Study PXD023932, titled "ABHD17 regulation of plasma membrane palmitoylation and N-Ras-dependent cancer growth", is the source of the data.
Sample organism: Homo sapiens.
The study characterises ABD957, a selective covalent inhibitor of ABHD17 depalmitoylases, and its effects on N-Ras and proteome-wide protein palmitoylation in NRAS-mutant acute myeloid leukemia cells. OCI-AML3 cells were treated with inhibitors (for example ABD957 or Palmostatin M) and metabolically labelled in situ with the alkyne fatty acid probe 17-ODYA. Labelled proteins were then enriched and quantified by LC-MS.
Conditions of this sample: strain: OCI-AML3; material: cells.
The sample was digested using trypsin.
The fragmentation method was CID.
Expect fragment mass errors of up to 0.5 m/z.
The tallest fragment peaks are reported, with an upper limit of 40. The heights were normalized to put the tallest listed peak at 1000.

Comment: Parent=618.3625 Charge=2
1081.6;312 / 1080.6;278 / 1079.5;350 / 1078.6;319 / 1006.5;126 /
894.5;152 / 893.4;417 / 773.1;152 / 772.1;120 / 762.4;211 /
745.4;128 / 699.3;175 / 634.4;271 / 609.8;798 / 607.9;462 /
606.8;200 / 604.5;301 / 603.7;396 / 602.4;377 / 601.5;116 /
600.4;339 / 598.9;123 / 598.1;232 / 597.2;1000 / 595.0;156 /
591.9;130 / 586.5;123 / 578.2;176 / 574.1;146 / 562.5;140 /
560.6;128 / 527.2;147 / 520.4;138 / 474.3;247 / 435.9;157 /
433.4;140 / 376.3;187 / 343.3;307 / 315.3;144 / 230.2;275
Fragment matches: y1 +K[TMT6plex] = 376.3, y2 +G = 433.4, y3 +S = 520.4, y4 +N = 634.4, y5 +Q = 762.4, y6 +M = 893.4, b1 +[TMT6plex]-L = 343.3, b2 +M = 474.3, b3 +Q = 602.4, y5-NH3 = 745.4, b4-NH3 = 699.3, a1 = 315.3, precursor-H2O++ = 609.8, y6 iso1 = 894.5
Candidates, best first:
1. [TMT6plex]-LMQNSGK[TMT6plex]	high
PTMs: a TMT 6/10/11-plex tag on the N-terminus and a TMT 6/10/11-plex tag on K7
Chemical formula: C47[13C]8H96N12[15N]2O15S
Calculated monoisotopic mass: 1234.7109 Da
Precursor error: -0.4 ppm
Share of listed intensity explained: 37%
Protein match: Probable phospholipid-transporting ATPase IM (ATP8B4, Q8TF62)
Location: 255-261
Order not fixed by the main ion series: none